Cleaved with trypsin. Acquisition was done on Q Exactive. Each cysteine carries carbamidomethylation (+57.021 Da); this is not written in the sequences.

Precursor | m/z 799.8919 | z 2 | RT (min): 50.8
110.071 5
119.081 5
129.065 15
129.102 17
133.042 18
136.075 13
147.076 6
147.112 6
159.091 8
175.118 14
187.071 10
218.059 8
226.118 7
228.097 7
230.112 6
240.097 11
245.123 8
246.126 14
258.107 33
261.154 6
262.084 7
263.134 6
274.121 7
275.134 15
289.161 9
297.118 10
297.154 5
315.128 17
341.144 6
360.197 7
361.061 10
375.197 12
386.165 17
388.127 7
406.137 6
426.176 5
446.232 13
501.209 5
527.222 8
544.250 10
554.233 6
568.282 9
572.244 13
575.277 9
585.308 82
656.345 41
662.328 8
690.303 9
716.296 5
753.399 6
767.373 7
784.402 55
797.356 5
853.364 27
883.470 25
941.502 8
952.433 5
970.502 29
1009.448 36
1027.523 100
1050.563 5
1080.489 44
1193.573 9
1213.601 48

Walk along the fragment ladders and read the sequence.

The precursor m/z of 799.8919 at charge 2+ translates to a neutral mass of 1597.769 Da.

Take water plus a proton (19.018) as the start and read the y series from the C-terminus:
y1 175.118: +156.100 = R
y2 289.161: +114.043 = N
y3 360.197: +71.036 = A
y5 585.308: +225.111 = a mass that would fit P + Q
y6 656.345: +71.037 = A
y7 784.402: +128.057 = Q
y8 883.470: +99.068 = V
y9 970.502: +87.032 = S
y10 1027.523: +57.021 = G
y11 1213.601: +186.078 = W
Beyond the last y ion, up to the whole peptide (MH+): 385.18 = a gap that this step does not resolve

The b series is read from the N-terminus and starts from a proton (1.007):
b? 129.065: +128.058 = a mass that would fit Q, or A + G
b? 258.107: +129.042 = E
b? 386.165: +128.058 = Q
b? 572.244: +186.079 = W
b? 716.296: +144.052 = a mass that would fit G + S

These singly charged ions give only part of the sequence: <128.058>EQWGSVQA<225.111>ANR.

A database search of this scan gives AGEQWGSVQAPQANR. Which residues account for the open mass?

AG accounts for the 128.058 gap (calc. 128.059).
PQ accounts for the 225.111 gap (calc. 225.111).
The peptide's calculated mass is 1597.760 Da.

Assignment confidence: very likely
Labelled peaks: 175.118 y1+, 289.161 y2+, 360.197 y3+, 585.308 y5+, 656.345 y6+, 784.402 y7+, 883.470 y8+, 970.502 y9+, 1027.523 y10+, 1213.601 y11+, 129.065 b2+, 258.107 b3+, 386.165 b4+, 572.244 b5+, 716.296 b7+, 568.282 y5-NH3+, 767.373 y7-NH3+, 662.328 y12-H2O++, 240.097 b3-H2O+, 554.233 b5-H2O+, 797.356 b8-H2O+, 230.112 a3+, 544.250 a5+, 187.071 GE internal, 226.118 PQ internal, 297.118 GEQ-H2O internal, 297.154 QAP internal, 315.128 GEQ internal, 501.209 GEQW internal, 159.091 imm. W
Probable co-eluting peptide: GSTCIAGVYDEANNK (2+, m/z 799.86): 147.112 y1+, 261.154 y2+, 375.197 y3+, 406.137 b4+, 446.232 y4+, 575.277 y5+, 690.303 y6+, 853.364 y7+, 952.433 y8+, 1009.448 y9+, 1080.489 y10+, 1193.573 y11+